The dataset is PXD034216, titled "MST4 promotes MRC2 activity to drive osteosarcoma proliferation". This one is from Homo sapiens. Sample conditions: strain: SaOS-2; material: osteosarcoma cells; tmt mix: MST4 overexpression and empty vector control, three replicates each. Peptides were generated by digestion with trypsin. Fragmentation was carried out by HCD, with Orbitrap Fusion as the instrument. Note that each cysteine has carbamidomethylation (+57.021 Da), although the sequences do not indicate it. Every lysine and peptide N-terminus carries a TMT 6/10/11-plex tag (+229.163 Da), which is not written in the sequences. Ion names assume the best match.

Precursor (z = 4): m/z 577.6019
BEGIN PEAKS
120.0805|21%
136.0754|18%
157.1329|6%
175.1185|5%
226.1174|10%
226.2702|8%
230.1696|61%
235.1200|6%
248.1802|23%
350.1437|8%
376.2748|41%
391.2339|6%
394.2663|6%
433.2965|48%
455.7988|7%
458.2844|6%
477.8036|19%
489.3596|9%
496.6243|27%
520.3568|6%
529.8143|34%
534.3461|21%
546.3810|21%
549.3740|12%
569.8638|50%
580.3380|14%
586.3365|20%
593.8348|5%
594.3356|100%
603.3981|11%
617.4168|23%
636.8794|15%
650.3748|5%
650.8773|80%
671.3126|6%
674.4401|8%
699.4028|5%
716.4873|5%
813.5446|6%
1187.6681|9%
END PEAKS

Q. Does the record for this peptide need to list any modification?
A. No modification to report.

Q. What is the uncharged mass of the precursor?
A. Neutral mass = 4 × (m/z − 1.00728) = 2306.378 Da.

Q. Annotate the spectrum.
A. 230.1696 (tag ion), 376.2748 (y1), 391.2339 (internal PPPV), 433.2965 (y2), 455.7988 (y7 2+), 529.8143 (b5 2+), 546.3810 (y3), 594.3356 (b6 2+), 617.4168 (y4), 650.8773 (b7 2+), 699.4028 (b8 2+), 716.4873 (y5), 813.5446 (y6), 1187.6681 (b6)

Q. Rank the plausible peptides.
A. KINEDEIPPPVALGK
ID confidence: confident, 99%

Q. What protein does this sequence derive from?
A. Coiled-coil and C2 domain-containing protein 1B (CC2D1B, Q5T0F9), residues 215 to 229.

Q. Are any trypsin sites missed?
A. The count is 1, after K1.

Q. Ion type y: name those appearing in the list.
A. y1, y2, y3, y4, y5, y6 and y7.

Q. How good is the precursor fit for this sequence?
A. Calculation gives m/z 577.6027, hence an error of -1.4 ppm.